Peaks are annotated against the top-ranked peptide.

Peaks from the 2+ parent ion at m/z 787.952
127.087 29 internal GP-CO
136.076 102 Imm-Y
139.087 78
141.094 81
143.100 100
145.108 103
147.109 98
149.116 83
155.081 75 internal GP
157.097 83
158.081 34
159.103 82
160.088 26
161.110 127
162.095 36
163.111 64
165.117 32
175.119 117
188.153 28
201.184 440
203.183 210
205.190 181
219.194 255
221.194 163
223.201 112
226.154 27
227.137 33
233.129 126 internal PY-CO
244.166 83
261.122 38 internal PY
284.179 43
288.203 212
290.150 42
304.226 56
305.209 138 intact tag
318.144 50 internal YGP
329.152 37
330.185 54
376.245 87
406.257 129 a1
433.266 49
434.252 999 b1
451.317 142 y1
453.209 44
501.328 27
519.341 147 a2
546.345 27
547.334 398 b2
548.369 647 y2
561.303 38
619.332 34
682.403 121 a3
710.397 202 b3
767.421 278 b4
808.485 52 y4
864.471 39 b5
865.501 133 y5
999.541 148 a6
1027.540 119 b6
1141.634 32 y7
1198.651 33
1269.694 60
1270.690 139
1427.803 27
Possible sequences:
1. [iTRAQ8plex]-ELYGPYPK[iTRAQ8plex] [99%]
PTMs: an iTRAQ 8-plex tag on the N-terminus and an iTRAQ 8-plex tag on K8; Elemental formula: C61[13C]14H115N15[15N]2O19; Bonds covered: 7 of 7; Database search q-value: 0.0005; Protein match: Nitrate reductase (Q5EZ46); Residues: 38-45; Protein's organism: Phaeodactylum tricornutum; Neutral mass: 1573.889 Da; Order not fixed by the main ion series: none

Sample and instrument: Species of origin: Phaeodactylum tricornutum. Sample conditions: material: cells. Protein digestion was performed with trypsin. Acquisition was done on LTQ Orbitrap Velos.